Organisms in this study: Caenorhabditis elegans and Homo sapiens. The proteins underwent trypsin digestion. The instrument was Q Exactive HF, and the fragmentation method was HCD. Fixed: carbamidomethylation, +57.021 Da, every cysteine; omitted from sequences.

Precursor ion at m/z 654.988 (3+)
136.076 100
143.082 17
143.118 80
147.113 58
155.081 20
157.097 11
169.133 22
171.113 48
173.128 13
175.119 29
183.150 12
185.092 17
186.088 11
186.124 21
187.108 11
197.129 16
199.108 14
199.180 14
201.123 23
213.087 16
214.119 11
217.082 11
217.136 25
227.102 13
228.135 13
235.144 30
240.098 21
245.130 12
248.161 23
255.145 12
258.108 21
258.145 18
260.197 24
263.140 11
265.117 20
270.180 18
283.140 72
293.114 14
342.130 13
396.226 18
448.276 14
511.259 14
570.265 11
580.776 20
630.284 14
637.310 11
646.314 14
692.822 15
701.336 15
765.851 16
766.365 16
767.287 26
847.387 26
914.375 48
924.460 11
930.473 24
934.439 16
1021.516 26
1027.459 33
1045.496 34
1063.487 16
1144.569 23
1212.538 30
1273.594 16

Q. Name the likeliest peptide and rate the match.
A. GIVYEQEVDYSRFETK (0.99)

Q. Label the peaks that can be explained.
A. {"136.076": "imm Y", "143.118": "a2", "147.113": "y1", "171.113": "b2", "1045.496": "y8", "847.387": "y13 2+", "930.473": "y7", "248.161": "y2", "1144.569": "y9", "270.180": "b3", "765.851": "y12 2+", "1273.594": "y10", "701.336": "y11 2+", "692.822": "y11-NH3 2+", "637.310": "y10 2+"}